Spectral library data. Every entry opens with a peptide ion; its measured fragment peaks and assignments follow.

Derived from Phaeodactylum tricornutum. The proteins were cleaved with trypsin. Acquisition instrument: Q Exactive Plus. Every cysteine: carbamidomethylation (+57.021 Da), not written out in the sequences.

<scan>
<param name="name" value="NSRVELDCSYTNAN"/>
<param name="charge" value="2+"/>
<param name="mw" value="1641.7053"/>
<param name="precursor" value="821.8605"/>
<productMz>136.08 814.40 1061.47 1196.54 216.10 586.29 157.13 1224.53 186.09 133.06 204.10 1043.46 699.38 187.07 974.44 428.29 287.14 755.83 158.09 129.10 159.08 1325.58 244.09 1439.62 358.18 185.13 385.13 1033.48 1297.59 175.12 133.04 402.16 318.14 1307.56 476.73 301.11 499.32 141.07 1281.57 419.19 407.71 198.09 883.43 663.29 147.11 457.25 270.11 265.12 728.39 334.14 171.08 747.33 485.31 169.10 1292.61 558.30 769.40 355.13 884.48 242.11 450.20 223.11 248.07 537.23</productMz>
<int>100 84 59 56 50 50 48 42 38 36 34 32 32 28 28 27 25 25 24 22 21 20 19 17 17 17 16 16 15 15 15 15 13 13 13 13 12 12 12 12 12 11 11 11 10 10 10 10 10 9 9 9 9 8 8 8 8 8 8 8 8 8 8 8</int>
<label>"imm Y" "b7" "b9" "a10" "int. TN" "b5" "" "b10" "y2-H2O" "y1" "y2" "b9-H2O" "b6" "y2-NH3" "b8" "" "int. TNA" "b13 2+" "" "" "" "b11" "" "b12" "b3" "" "" "a9" "a11" "" "imm C(cam)" "y4-NH3" "y3" "b11-H2O" "" "y3-NH3" "" "" "" "y4" "b7 2+" "int. TN-H2O" "" "b11 2+" "" "b4" "" "int. YT" "" "" "" "b13-NH3 2+" "" "" "" "a5" "" "" "" "" "int. YTNA" "" "int. CS" ""</label>
</scan>
P(correct): 99%

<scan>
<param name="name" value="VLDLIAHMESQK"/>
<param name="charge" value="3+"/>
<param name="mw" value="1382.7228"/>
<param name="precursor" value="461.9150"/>
<productMz>185.16 201.12 229.12 830.38 129.10 622.28 342.20 147.11 759.34 110.07 380.18 130.09 213.16 136.08 143.12 415.69 491.25 209.10 943.46 362.20 550.30 472.24 120.08 249.16 469.19 199.18 586.29 340.14 269.11 322.19 101.07 183.11 258.14 175.12 648.37 409.21 528.78 438.23 157.13 240.13 398.14 324.69 810.38 582.27 328.19 556.22 681.34 359.03 227.17 185.13 287.18 684.27 159.09 607.83 522.30 813.36 613.24 413.24 485.18 380.14 216.10 261.09 257.16 197.13</productMz>
<int>100 75 66 55 49 35 31 31 31 27 25 22 19 19 18 18 17 17 16 15 14 13 13 12 12 12 11 11 10 10 9 9 9 9 7 7 7 7 6 6 6 6 6 6 6 6 6 6 6 5 5 5 5 5 5 5 5 5 5 4 4 4 4 4</int>
<label>"a2" "int. LD-CO" "int. LD" "y7" "y1-H2O" "y5" "int. LDL" "y1" "y6" "imm H" "y6 2+" "y1-NH3" "b2" "" "" "y7 2+" "y4" "int. AH" "y8" "y3" "" "y8 2+" "" "" "int. AHME" "int. LI-CO" "y10 2+" "int. AHM" "int. HM" "int. IAH" "imm Q" "" "y2-NH3" "" "" "" "y9 2+" "" "int. IA-CO" "" "" "" "" "" "b3" "" "" "" "int. LI" "int. IA" "" "" "" "" "" "y7-NH3" "" "int. DLIA" "int. HMES" "" "int. SQ" "int. ME" "y2-H2O" ""</label>
</scan>
P(correct): 99%

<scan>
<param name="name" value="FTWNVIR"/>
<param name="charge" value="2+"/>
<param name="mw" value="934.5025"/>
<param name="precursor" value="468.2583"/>
<productMz>120.08 687.39 176.11 501.31 221.13 159.09 788.44 136.08 175.12 522.31 387.27 249.12 288.20 335.69 249.16 129.10 301.13 260.14 186.09 798.43 170.06 484.29 288.13 271.18 400.20 670.36 213.09 187.09 132.08 130.06 147.11 328.11 103.05 490.27 284.10 110.07 203.12 913.49 258.14 231.11 512.28 185.16 770.43 635.39 799.44 660.38 186.12 213.16 185.09 376.15 214.12 270.12 201.12 129.07 158.09 370.24 130.09 143.12 235.12 402.18 653.34 513.30 771.42 327.17</productMz>
<int>100 79 47 44 41 39 26 25 24 11 10 10 10 10 8 7 7 6 6 6 6 6 5 5 5 5 5 4 4 4 4 3 3 3 3 3 3 3 3 3 3 2 2 2 2 2 2 2 2 2 2 2 2 2 2 2 2 2 2 2 2 2 2 2</int>
<label>"imm F" "y5" "" "y4" "a2" "imm W" "y6" "" "y1" "" "y3" "b2" "y2" "y5-NH3 2+" "" "" "int. WN" "int. TW-CO" "" "" "" "y4-NH3" "int. TW" "y2-NH3" "int. WNV" "y5-NH3" "" "" "" "" "" "" "" "" "" "" "" "" "" "b2-H2O" "" "int. VI-CO" "y6-H2O" "" "" "" "int. NV-CO" "int. VI" "" "" "int. NV" "int. TW-H2O" "" "" "y1-NH3" "y3-NH3" "" "" "" "int. TWN" "" "" "" ""</label>
</scan>
P(correct): 99%

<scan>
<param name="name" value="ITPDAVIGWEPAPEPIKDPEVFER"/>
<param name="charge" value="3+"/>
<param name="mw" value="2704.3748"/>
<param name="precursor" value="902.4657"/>
<productMz>776.39 284.12 812.42 383.19 998.49 355.20 728.37 1455.74 1623.83 1055.04 213.09 1229.65 615.33 187.14 868.43 891.42 215.14 867.94 496.28 244.11 1019.51 227.10 395.19 1220.59 550.30 1140.59 969.98 468.28 597.32 484.24 337.19 876.94 486.23 848.45 1246.14 1104.57 1333.67 332.16 385.17 373.15 1526.78 553.30 579.31 199.11 510.26 505.24 739.37 1140.09 711.38 451.23 466.23 456.24 896.55 680.36 316.13 286.14 764.39 301.15 357.18 786.45 440.21 211.14 268.16 654.33</productMz>
<int>100 68 58 50 43 32 32 29 29 29 28 26 19 18 18 14 14 13 12 12 12 11 10 9 8 8 8 8 8 7 7 7 7 7 7 6 6 6 6 5 5 5 5 5 5 5 4 4 4 4 4 4 4 4 4 4 4 4 4 3 3 3 3 3</int>
<label>"y6" "int. PDA" "y14 2+" "int. PDAV" "y17 2+" "" "y12 2+" "y12" "y14" "y18 2+" "int. PD" "y10" "y10 2+" "a2" "y15-NH3 2+" "y7" "b2" "y15-H2O 2+" "int. PDAVI" "int. GW" "y8" "int. EP" "int. EPAP" "" "y4" "y20 2+ iso1" "y16 2+" "int. EPIK" "b6" "" "" "y15 2+" "int. IGWE" "" "" "y19 2+" "" "" "int. TPDA" "int. GWE" "y13" "int. PDAVIG" "b6-H2O" "int. TP" "y8 2+" "" "" "y20 2+" "" "y3" "" "" "" "int. PEPIKD" "int. WE" "int. DAV" "" "" "" "" "" "int. PI" "" ""</label>
</scan>
P(correct): 99%

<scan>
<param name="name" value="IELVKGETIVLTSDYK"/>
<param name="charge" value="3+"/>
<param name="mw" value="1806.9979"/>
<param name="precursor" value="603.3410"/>
<productMz>129.10 310.18 613.28 726.36 243.13 215.14 825.43 136.08 185.16 512.23 870.49 147.11 356.22 628.36 175.12 852.48 213.16 130.09 529.30 304.11 1225.63 983.58 677.36 187.14 425.20 416.21 511.29 197.13 173.13 741.45 417.20 708.36 159.09 286.10 965.57 769.45 610.36 398.20 201.12 455.29 292.16 228.17 143.12 552.26 315.17 199.18 923.49 515.28 383.19 272.17 157.13 595.27 439.18 169.13 938.52 172.07 516.26 183.15 807.42 600.37 781.38 401.20 427.29 186.12</productMz>
<int>100 98 91 89 85 83 54 50 39 37 37 35 35 28 22 22 21 21 20 20 19 18 17 16 16 14 14 13 12 12 12 12 11 11 11 11 10 10 10 10 10 10 8 8 8 8 8 8 8 7 7 7 7 7 7 7 7 7 7 6 6 6 6 6</int>
<label>"y1-H2O" "y2" "y5" "y6" "b2" "a2" "y7" "imm Y" "int. LV-CO" "y4" "b8" "y1" "b3" "" "" "b8-H2O" "int. LV" "y1-NH3" "" "int. TSD" "y11" "b9" "y12 2+" "" "y3" "int. KGET" "" "" "" "a7" "int. LTSD" "y6-H2O" "" "int. TSD-H2O" "b9-H2O" "b7" "" "" "" "b4" "y2-H2O" "int. VK" "" "" "int. KGE" "" "" "" "" "" "" "y5-H2O" "" "" "y8" "" "" "" "y7-H2O" "" "" "int. GETI" "a4" "int. KG"</label>
</scan>
P(correct): 99%